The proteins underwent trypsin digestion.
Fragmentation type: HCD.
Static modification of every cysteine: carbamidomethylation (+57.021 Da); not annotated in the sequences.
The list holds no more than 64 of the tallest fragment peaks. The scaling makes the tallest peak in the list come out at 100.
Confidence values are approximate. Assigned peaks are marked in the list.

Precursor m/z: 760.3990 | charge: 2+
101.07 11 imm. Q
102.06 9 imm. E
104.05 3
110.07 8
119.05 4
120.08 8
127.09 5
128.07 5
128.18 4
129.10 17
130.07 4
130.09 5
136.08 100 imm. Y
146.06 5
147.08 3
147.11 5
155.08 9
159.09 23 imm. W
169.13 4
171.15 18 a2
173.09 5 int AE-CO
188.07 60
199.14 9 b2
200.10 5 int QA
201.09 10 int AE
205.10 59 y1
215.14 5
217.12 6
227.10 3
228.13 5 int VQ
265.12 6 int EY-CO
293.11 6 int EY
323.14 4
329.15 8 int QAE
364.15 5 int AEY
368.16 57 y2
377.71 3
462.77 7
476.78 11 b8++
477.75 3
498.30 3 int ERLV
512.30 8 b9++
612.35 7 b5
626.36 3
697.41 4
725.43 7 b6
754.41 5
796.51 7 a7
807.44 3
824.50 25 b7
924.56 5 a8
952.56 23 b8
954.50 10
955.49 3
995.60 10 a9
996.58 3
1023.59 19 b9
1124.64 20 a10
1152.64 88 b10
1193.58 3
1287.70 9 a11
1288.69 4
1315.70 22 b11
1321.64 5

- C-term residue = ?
  Tryptophan [W].

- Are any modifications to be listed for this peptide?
  No, none to report.

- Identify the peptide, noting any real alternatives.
  VVQERLVQAEYW
Estimated probability: 0.99
Other candidates: none

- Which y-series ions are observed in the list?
  y1 and y2.

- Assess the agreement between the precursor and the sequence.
  Computed m/z 760.3988, giving +0.2 ppm error.

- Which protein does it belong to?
  Palmitoyl-protein thioesterase 1 (PPT1, P50897), residues 175 to 186.

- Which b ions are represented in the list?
  b2, b5, b6, b7, b8, b9, b10 and b11.